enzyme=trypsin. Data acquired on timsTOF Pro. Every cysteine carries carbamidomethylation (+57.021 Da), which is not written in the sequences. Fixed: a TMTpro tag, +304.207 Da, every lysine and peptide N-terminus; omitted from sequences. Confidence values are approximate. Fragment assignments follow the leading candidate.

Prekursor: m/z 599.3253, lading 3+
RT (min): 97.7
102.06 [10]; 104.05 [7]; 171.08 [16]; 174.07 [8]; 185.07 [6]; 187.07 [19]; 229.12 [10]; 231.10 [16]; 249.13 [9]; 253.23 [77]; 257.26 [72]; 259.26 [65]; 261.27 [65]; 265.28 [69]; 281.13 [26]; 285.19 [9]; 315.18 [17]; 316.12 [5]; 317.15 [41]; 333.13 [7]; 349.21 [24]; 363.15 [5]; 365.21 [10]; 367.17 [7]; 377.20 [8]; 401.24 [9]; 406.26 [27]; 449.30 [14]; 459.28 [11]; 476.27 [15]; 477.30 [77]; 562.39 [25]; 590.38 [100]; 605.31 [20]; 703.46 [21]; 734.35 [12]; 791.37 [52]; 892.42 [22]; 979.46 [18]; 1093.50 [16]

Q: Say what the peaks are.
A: 377.20 y3 +AMR, 605.31 y5 +EV, 734.35 y6 +E, 791.37 y7 +G, 892.42 y8 +T, 979.46 y9 +S, 1093.50 y10 +N, 406.26 b1 +T, 477.30 b2 +A, 590.38 b3 +L, 703.46 b4 +I, 449.30 a2, 562.39 a3, 187.07 int GE, 229.12 int EV, 102.06 immonium E, 104.05 immonium M

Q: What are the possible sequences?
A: TALINSTGEEVAMR
Match probability: 99%

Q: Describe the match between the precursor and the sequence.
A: The theoretical m/z is 599.3230, which gives an error of +3.9 ppm.

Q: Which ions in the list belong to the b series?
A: b1, b2, b3 and b4.